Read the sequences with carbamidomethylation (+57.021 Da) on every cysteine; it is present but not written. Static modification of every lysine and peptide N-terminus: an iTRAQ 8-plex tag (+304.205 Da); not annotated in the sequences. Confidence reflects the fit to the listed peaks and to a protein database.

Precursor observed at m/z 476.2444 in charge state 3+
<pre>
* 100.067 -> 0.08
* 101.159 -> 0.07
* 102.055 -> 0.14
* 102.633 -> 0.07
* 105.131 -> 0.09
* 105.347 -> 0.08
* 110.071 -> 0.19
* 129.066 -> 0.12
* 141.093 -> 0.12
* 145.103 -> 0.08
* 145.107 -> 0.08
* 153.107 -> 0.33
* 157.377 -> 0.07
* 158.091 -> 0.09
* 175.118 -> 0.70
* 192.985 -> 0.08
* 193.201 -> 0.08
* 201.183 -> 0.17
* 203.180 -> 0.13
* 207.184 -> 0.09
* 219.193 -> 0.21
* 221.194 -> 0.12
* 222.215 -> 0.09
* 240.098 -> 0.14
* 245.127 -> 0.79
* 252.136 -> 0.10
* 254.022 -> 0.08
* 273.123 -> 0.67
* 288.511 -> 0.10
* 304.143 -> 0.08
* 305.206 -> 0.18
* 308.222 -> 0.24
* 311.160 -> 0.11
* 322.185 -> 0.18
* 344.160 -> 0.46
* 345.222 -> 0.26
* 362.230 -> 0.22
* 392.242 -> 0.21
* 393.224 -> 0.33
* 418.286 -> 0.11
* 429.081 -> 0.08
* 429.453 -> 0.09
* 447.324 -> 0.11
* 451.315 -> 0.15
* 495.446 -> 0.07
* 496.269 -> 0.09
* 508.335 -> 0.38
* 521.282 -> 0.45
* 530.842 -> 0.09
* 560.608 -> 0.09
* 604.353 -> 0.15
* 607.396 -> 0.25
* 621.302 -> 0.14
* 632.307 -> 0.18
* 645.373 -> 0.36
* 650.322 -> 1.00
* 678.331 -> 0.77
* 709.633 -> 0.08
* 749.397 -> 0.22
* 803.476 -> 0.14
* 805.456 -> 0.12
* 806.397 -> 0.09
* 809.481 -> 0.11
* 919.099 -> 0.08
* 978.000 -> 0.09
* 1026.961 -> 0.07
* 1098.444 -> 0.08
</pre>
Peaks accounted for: 175.118 [y1+] | 322.185 [y2+] | 393.224 [y3+] | 521.282 [y4+] | 650.322 [y5+] | 749.397 [y6+] | 392.242 [b1+] | 678.331 [b4+] | 158.091 [y1-NH3+] | 632.307 [y5-H2O+] | 102.055 [immonium E]
Peptide call: SNDGVEQAFR
Probability correct: 0.99
Runners-up: none close
PTMs: only the fixed ones; Chemical formula: C53[13C]7H95N18[15N]O21; Matched intensity: 33%; Bond coverage: 7 of 9; Measured neutral mass: 1425.711 Da; Order not fixed by the main ion series: N2-G4

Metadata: In terms of species, the sample is from Phaeodactylum tricornutum. Experimental condition: material: cells. Digestion of the proteins employed trypsin. Source instrument: LTQ Orbitrap Velos.